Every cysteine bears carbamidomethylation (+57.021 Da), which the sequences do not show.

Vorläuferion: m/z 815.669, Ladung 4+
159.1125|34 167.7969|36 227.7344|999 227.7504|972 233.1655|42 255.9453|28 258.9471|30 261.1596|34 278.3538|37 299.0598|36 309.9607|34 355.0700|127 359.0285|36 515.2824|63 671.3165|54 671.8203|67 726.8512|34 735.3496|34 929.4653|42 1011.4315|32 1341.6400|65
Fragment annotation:
y5 515.2824
y9 929.4653
y13 1341.6400
y13^2+ 671.3165
y14^2+ +Q 735.3496
b2 +LF 261.1596
a2 233.1655
y13^2+ iso1 671.8203
ID: LFGLGASLLTQASTLMSVQPEADTQGQPSPSK [uncertain, 60%]
Neutral mass: 3258.647 Da

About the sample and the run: Digestion: trypsin. Fragmentation technique: HCD.